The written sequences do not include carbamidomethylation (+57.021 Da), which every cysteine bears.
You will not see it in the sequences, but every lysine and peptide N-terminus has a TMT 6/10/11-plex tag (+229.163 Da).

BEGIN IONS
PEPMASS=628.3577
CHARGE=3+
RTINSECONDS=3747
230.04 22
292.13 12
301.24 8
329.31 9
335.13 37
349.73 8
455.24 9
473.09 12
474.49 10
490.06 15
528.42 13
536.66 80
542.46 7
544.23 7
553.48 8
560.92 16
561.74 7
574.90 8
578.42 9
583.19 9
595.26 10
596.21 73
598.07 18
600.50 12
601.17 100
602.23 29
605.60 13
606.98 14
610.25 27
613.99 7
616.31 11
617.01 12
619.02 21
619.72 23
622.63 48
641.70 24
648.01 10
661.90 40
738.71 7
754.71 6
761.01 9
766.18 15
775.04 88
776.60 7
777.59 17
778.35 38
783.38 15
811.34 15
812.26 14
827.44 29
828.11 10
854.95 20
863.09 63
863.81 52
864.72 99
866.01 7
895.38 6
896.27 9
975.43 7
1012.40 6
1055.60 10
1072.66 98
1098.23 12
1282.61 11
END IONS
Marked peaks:
| m/z | ion |
|---|---|
| 335.13 | y2 +CR |
| 560.92 | y4 +PE |
| 975.43 | y6 +GK |
| 1072.66 | y7 +P |
| 536.66 | y7²⁺ |
| 1282.61 | y9 +PL |
| 641.70 | y9²⁺ |
| 778.35 | y12²⁺ +GSQ |
| 329.31 | b1 +V |
| 473.09 | b3 +GS |
| 601.17 | b4 +Q |
| 349.73 | b5²⁺ +P |
| 811.34 | b6 +L |
| 661.90 | b9²⁺ +PGK |
| 775.04 | b11²⁺ +PE |
| 854.95 | b12²⁺ +C |
| 544.23 | y4-NH3 |
| 583.19 | b4-H2O |
| 455.24 | b3-H2O or b7²⁺ |
| 622.63 | precursor-H2O³⁺ |
| 561.74 | y4+i |
| 602.23 | b4+i |
Suggested sequence: VGSQPLPGKPECR
Est. probability: 0.99
Could also be: none in contention
Calculated monoisotopic mass: 1882.0500 Da | Mass error: +0.6 ppm | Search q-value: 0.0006 | Neutral mass: 1882.051 Da | Order taken from the database: G2-S3, G8-K9, P10-E11

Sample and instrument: Organisms in this study: Homo sapiens and Mus musculus. The sample: material: hippocampus; tmt channels: Ubqln2 knockout and wild type littermates mixed; method: TMT10-plex SPS-MS3, Orbitrap Fusion; fraction: 11. Proteolytic enzyme: trypsin. Ion dissociation was performed by CID. Low-resolution MS/MS; allow 0.5 m/z on fragment masses.